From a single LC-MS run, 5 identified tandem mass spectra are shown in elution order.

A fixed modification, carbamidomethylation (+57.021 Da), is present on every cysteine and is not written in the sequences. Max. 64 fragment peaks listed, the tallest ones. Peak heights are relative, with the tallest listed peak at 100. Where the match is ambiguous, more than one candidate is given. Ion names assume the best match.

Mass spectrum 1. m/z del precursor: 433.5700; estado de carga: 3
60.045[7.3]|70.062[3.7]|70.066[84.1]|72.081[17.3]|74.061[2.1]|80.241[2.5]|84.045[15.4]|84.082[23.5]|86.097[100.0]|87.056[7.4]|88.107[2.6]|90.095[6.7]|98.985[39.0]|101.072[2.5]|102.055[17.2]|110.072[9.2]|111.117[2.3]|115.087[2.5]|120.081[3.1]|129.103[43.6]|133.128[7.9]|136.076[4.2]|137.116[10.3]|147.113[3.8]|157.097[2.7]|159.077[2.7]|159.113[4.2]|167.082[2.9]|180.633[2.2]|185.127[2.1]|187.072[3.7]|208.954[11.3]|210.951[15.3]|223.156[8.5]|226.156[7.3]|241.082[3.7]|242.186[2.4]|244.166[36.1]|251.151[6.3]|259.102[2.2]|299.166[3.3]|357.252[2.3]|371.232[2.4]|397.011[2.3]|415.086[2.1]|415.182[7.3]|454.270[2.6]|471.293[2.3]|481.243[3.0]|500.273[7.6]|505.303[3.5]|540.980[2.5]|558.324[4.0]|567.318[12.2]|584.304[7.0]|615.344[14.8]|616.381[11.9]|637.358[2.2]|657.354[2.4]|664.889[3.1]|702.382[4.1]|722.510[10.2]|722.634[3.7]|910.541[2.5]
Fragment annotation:
147.113 → y1+ +K
74.061 → y1++
244.166 → y2+ +P
357.252 → y3+ +L
471.293 → y4+ +N
558.324 → y5+ +S
615.344 → y6+ +G
702.382 → y7+ +S
242.186 → b2+ +LK
371.232 → b3+ +E
500.273 → b4+ +E
299.166 → b5++ +P
129.103 → y1-H2O+
226.156 → y2-H2O+
454.270 → y4-NH3+
584.304 → y11-H2O++
259.102 → GSN internal
60.045 → immonium S
70.066 → immonium P
84.045 → immonium E-H2O
84.082 → immonium K-NH3
86.097 → immonium L/I
87.056 → immonium N
102.055 → immonium E
Best match: LKEEPSGSNLPK
ID confidence: 99%

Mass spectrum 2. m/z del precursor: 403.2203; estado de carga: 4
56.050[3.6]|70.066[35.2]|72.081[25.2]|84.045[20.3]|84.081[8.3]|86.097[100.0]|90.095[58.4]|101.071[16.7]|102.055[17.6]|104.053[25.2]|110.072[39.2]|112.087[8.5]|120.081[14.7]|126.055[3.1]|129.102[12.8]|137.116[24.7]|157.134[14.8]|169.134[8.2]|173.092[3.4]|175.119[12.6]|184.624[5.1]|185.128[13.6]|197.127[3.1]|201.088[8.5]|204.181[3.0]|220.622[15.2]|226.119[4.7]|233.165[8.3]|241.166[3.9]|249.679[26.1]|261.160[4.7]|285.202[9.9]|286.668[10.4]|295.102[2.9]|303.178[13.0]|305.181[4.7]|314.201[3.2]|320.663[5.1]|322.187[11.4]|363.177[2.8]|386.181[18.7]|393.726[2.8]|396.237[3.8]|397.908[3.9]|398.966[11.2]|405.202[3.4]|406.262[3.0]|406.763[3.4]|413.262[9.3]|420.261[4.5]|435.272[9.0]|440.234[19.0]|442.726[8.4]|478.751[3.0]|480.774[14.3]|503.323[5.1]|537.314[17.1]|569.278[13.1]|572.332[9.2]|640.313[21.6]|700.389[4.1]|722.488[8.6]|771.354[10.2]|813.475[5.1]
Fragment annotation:
175.119 → y1+ +R
303.178 → y2+ +Q
440.234 → y3+ +H
220.622 → y3++
569.278 → y4+ +E
640.313 → y5+ +A
320.663 → y5++
771.354 → y6+ +M
386.181 → y6++
442.726 → y7++ +L
285.202 → b2+ +RK
413.262 → b3+ +Q
420.261 → b7++
396.237 → b3-NH3+
398.966 → precursor-NH3++++
157.134 → AL-CO internal
173.092 → EA-CO internal
185.128 → AL internal
201.088 → EA internal
84.045 → immonium E-H2O
84.081 → immonium K-NH3
86.097 → immonium L/I
101.071 → immonium Q
102.055 → immonium E
104.053 → immonium M
110.072 → immonium H
112.087 → immonium R-NH3
Best match: RKQLEALMAEHQR
ID confidence: 99%

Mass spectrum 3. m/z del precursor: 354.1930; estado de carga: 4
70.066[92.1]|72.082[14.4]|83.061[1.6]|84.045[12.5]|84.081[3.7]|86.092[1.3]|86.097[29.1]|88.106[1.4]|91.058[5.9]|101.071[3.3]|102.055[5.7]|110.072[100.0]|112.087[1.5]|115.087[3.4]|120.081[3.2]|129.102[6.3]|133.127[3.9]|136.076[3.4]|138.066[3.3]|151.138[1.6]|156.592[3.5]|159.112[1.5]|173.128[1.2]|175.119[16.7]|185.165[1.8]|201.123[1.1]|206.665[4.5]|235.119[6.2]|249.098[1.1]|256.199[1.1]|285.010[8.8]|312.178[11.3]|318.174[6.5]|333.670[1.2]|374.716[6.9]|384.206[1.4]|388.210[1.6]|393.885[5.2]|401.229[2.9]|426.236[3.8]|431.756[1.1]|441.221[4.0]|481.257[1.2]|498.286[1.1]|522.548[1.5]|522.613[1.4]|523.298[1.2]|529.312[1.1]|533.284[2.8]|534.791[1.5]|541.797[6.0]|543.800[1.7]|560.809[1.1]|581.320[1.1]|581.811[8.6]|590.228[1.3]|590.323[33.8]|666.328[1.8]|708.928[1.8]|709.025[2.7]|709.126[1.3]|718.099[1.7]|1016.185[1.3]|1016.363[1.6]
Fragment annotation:
175.119 → y1+ +R
312.178 → y2+ +H
156.592 → y2++
441.221 → y3+ +E
666.328 → y5+ +PQ
333.670 → y5++
541.797 → y8++ +FRL
590.323 → y9++ +P
393.885 → y9+++
426.236 → y10+++ +P
235.119 → b2+ +HP
318.174 → b5++ +PFR
374.716 → b6++ +L
533.284 → y8-NH3++
581.320 → y9-H2O++
581.811 → y9-NH3++
401.229 → PFR internal
498.286 → PPFR internal
70.066 → immonium P
84.045 → immonium E-H2O
86.097 → immonium L/I
101.071 → immonium Q
102.055 → immonium E
110.072 → immonium H
112.087 → immonium R-NH3
120.081 → immonium F
Best match: HPPFRLPQEHR
ID confidence: 99%

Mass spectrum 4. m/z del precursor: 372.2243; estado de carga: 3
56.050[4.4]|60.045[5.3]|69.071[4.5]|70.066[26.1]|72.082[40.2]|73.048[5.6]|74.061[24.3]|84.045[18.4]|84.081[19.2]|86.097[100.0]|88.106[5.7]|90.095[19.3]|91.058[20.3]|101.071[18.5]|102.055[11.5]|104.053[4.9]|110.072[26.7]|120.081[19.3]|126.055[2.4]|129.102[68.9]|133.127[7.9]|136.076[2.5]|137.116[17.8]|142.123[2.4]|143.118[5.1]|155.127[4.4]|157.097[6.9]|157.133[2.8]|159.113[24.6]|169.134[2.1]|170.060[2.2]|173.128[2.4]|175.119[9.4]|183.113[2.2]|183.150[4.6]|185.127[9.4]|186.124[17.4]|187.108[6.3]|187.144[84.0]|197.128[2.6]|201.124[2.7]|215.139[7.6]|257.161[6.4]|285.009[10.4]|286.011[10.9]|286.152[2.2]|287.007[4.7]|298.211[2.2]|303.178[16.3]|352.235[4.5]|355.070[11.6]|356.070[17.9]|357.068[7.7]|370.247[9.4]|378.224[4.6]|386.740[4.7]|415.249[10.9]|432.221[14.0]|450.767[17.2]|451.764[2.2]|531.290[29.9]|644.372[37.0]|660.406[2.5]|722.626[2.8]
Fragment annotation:
175.119 → y1+ +R
303.178 → y2+ +Q
432.221 → y3+ +E
531.290 → y4+ +V
644.372 → y5+ +L
386.740 → y6++ +K
415.249 → y7++ +G
450.767 → y8++ +A
215.139 → b2+ +TL
286.152 → y2-NH3+
378.224 → y6-NH3++
197.128 → b2-H2O+
74.061 → a1+
187.144 → a2+
157.133 → LA-CO internal
185.127 → LA internal
186.124 → GK internal
257.161 → AGK internal
370.247 → LAGK internal
72.082 → immonium V
84.045 → immonium E-H2O
84.081 → immonium K-NH3
86.097 → immonium L/I
101.071 → immonium Q
102.055 → immonium E
Best match: TLAGKLVEQR
ID confidence: 99%

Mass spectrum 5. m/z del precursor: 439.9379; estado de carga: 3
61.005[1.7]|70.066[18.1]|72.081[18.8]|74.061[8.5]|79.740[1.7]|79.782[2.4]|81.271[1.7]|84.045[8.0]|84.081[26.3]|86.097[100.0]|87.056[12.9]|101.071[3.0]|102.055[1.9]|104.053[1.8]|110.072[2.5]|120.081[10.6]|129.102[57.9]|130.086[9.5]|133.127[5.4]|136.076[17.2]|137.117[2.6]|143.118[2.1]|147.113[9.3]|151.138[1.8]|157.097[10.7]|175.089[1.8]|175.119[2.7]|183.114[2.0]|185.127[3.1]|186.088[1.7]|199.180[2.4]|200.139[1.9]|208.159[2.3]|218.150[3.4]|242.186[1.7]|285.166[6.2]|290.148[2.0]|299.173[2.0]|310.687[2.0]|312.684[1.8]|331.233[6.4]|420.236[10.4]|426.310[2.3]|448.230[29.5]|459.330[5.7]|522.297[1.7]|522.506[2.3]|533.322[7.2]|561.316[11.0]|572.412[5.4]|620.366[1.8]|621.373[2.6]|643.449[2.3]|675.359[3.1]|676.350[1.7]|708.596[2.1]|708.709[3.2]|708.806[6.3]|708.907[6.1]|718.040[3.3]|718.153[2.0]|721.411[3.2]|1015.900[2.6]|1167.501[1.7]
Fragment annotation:
147.113 → y1+ +K
74.061 → y1++
218.150 → y2+ +A
331.233 → y3+ +I
459.330 → y4+ +K
572.412 → y5+ +L
643.449 → y6+ +A
285.166 → b3+ +RGA
448.230 → b4+ +Y
561.316 → b5+ +L
675.359 → b6+ +N
129.102 → y1-H2O+
130.086 → y1-NH3+
200.139 → y2-H2O+
420.236 → a4+
533.322 → a5+
185.127 → AL internal
186.088 → NA internal
242.186 → LK internal
299.173 → LNA internal
426.310 → ALKI internal
84.081 → immonium K-NH3
86.097 → immonium L/I
87.056 → immonium N
136.076 → immonium Y
Best match: RGAYLNALKIAK
ID confidence: 99%

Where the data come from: Species sampled: Homo sapiens. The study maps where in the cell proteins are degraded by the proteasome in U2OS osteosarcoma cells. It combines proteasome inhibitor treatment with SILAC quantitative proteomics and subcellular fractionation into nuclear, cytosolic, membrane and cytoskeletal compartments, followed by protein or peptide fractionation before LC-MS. The sample: strain: U2OS; material: cells; method: SILAC labelling, Q Exactive. The sample was digested using trypsin. The method of fragmentation was HCD.